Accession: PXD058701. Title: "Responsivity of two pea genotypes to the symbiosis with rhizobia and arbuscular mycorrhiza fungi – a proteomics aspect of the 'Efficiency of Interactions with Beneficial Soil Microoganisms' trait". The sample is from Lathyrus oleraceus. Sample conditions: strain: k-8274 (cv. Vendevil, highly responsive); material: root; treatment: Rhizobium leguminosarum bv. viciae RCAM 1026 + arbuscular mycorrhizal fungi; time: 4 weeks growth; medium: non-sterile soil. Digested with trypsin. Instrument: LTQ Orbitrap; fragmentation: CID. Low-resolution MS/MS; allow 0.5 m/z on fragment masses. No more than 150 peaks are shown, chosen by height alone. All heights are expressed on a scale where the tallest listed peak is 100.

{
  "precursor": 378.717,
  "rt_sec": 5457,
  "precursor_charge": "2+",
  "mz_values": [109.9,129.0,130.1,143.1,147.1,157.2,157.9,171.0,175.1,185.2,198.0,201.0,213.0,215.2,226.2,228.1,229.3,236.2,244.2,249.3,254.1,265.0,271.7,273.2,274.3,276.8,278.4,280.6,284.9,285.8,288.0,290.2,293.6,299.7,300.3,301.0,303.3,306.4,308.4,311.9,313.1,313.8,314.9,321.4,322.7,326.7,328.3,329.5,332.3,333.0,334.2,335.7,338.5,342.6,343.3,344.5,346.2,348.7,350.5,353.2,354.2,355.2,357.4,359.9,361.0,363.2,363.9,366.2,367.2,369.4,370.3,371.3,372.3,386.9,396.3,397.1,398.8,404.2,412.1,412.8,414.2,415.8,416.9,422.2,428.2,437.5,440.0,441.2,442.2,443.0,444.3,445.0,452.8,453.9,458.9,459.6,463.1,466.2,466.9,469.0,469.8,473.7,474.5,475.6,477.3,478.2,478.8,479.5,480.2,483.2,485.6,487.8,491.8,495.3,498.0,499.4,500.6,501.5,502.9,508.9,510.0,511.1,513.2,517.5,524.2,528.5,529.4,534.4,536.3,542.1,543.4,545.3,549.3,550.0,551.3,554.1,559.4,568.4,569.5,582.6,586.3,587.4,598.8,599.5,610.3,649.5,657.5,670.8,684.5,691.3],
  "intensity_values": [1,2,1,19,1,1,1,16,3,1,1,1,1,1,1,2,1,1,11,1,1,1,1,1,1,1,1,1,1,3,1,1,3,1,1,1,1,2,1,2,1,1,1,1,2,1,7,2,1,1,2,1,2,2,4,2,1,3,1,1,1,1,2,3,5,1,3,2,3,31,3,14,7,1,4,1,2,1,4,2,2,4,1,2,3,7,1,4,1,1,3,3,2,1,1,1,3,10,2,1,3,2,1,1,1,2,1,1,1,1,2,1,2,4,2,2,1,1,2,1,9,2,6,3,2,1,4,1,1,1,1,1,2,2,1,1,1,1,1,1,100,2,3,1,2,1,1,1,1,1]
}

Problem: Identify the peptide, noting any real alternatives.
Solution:
#1 GLGDGLPK: 99%

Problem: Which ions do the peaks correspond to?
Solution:
* 244.2 = y2
* 414.2 = y4
* 529.4 = y5
* 586.3 = y6
* 171.0 = b2
* 228.1 = b3
* 513.2 = b6
* 495.3 = b6-H2O
* 143.1 = a2
* 369.4 = prec-H2O++
* 587.4 = y6 13C

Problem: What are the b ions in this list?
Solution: b2, b3 and b6.

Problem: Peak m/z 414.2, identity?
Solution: m/z: 414.2 | Ion: y4 | Description: the last 4 residues (GLPK), charge 1+